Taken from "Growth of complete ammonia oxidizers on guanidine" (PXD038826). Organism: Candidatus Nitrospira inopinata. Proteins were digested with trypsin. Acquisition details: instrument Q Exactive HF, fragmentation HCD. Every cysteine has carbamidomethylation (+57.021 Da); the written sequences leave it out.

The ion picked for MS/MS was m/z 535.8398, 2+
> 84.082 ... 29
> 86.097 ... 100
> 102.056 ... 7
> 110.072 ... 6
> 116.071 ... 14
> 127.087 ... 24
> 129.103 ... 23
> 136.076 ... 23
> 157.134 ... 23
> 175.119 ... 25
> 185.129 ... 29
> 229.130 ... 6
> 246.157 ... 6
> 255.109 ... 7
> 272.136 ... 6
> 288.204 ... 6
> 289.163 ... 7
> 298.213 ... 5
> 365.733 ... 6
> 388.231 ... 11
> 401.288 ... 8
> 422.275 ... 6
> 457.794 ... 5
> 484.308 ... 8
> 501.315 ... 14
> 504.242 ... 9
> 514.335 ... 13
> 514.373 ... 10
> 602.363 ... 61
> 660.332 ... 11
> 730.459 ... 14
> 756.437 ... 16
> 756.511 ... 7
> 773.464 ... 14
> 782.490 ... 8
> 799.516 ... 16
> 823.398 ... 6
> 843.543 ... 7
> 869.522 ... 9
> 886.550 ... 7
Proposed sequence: LAIK[Carbamyl]TLVNR (70%); or [Carbamyl]-LAIKTLVNR (15%)
The peaks do not settle the modification site.
Protein: Lipoprotein (NITINOP_1414, A0A0S4KQW9); Residues: 72-80; Measured neutral mass: 1069.665 Da
Identified fragments (top candidate):
86.097: imm. L/I
602.363: y5
185.129: b2
175.119: y1
157.134: a2
756.437: y6-NH3
501.315: y4
773.464: y6
388.231: y3
869.522: y7-NH3
886.550: y7
289.163: y2
272.136: y2-NH3
298.213: b3